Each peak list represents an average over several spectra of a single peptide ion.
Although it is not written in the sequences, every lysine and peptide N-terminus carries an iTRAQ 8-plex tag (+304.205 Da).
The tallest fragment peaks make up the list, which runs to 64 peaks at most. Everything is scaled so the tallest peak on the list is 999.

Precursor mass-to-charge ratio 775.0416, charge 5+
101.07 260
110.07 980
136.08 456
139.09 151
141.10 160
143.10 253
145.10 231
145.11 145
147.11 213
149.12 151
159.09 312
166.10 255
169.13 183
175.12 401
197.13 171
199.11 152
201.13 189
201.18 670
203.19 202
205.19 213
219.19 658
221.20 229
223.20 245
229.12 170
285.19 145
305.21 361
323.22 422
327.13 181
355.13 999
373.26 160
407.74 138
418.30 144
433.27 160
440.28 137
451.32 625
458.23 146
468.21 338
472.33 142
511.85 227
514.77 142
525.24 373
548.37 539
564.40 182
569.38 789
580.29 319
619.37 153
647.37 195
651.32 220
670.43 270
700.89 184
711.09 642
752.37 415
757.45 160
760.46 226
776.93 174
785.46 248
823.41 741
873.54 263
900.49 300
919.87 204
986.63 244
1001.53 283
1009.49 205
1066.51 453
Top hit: QVDLIIHGGYLGQKPTTVIDLTDDTPVVVR (secure)
PTMs: only the fixed ones | Formula: C160[13C]14H288N44[15N]2O52 | Share of listed intensity explained: 37% | Backbone bonds with an ion: 18 of 29 | Organism: Escherichia coli
Interpreted peaks:
- y1, 175.12
- y3, 373.26
- y4, 472.33
- y5, 569.38
- y5 2+, 285.19
- y6, 670.43
- y7, 785.46
- y8, 900.49
- y9, 1001.53
- b1, 433.27
- b3, 647.37
- b4, 760.46
- b5, 873.54
- b6, 986.63
- b9 2+, 619.37
- b10 2+, 700.89
- b11 2+, 757.45
- b14 3+, 711.09
- b20 3+, 919.87
- immonium Q, 101.07
- immonium H, 110.07
- immonium Y, 136.08
- tag ion, 305.21

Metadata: Species sampled: Escherichia coli. Fragmentation was carried out by HCD.